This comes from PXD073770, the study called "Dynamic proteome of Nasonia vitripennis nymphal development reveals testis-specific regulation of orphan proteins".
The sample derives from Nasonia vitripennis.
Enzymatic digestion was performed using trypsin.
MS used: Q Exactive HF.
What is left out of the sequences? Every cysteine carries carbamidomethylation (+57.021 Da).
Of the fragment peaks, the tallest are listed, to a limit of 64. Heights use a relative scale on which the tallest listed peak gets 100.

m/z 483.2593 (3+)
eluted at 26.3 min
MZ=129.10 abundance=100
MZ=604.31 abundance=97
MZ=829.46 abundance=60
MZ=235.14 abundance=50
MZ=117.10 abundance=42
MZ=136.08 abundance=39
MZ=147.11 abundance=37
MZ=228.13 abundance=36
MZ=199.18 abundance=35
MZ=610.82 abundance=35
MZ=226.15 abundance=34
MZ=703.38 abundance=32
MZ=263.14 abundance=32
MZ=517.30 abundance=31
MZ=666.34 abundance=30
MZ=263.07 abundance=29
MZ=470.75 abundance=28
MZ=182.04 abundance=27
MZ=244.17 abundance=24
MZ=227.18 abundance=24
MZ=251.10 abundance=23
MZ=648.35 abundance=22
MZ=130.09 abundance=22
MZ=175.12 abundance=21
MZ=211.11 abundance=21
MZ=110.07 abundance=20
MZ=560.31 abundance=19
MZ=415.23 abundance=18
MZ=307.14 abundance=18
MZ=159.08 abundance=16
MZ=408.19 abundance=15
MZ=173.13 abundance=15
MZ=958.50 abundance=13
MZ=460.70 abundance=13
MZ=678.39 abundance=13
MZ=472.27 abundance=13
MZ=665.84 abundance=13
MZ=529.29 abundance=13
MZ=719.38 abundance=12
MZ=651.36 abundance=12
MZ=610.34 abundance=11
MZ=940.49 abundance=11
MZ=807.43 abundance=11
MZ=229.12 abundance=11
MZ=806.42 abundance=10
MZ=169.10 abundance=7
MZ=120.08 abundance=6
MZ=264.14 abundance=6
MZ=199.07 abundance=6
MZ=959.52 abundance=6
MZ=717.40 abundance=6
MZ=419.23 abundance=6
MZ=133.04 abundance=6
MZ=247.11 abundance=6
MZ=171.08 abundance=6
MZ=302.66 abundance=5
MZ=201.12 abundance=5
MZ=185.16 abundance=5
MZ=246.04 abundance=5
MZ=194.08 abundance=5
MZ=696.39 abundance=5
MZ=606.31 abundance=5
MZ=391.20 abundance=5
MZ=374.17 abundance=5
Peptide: VQYVEPKPVTCK (near certain, 99%)
Mods: only the fixed ones
Error: +1.4 ppm
Explained intensity: 45%
Bond coverage: 8 of 11
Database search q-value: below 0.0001
Stretches of unproven order: V1-Q2, P6-K7, P8-V9
Peak annotations: y1-H2O = 129.10; y1-NH3 = 130.09; C(cam) immonium = 133.04; Y immonium = 136.08; y1 = 147.11; b2-NH3 = 211.11; b2 = 228.13; y5++ = 302.66; y2 = 307.14; b3-NH3 = 374.17; b3 = 391.20; y3 = 408.19; y7++ = 415.23; y8-H2O++ = 470.75; y9++ = 529.29; y5 = 604.31; y10++ = 610.82; y11-H2O++ = 665.84; y7 = 829.46; y8-H2O = 940.49; y8 = 958.50